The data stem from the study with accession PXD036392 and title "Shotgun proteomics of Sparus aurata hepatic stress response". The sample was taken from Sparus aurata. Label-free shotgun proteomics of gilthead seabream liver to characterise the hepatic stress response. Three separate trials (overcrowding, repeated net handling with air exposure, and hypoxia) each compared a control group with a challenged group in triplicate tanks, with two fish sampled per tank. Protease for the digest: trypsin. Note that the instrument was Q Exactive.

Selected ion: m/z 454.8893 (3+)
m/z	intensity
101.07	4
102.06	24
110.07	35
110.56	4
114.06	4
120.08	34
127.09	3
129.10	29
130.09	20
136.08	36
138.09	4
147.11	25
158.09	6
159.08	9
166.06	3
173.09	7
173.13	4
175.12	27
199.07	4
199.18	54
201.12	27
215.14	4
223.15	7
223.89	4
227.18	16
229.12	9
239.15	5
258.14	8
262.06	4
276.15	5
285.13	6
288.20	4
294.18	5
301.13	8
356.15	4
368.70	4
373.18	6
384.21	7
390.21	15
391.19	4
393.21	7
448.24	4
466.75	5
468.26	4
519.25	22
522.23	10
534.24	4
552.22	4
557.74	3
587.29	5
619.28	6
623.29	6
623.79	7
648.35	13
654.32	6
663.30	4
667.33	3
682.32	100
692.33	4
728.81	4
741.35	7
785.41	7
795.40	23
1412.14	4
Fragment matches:
  147.11 y1 +K
  276.15 y2 +E
  448.24 y4 +TA
  648.35 y6 +TV
  785.41 y7 +H
  393.21 y7^2
  466.75 y8^2 +F
  229.12 b2 +VE
  129.10 y1-H2O
  130.09 y1-NH3
  258.14 y2-H2O
  384.21 y7-H2O^2
  623.29 y11-H2O^2
  201.12 a2
  102.06 E immonium
  110.07 H immonium
  120.08 F immonium
  623.79 y11-H2O^2 M+1
Possible sequences:
* VESDFHTVTAEK	99%
Chemical formula: C59H91N15O22 | Theoretical neutral mass: 1361.6463 Da | Error: -0.2 ppm | Intensity explained: 36% | Backbone bonds with an ion: 7 of 11 | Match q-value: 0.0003 | Source protein: Si:dkey-12e7.4 (LOC115586022, A0A671TX44) | Position in protein: 103-114 | Observed mass: 1361.646 Da
Probably mixed in: DAVRPDSPMTDR, charge 3, m/z 453.88; its peaks: y1 175.12, y3 391.19, y4 522.23, y5 619.28, b6 654.32, b7 741.35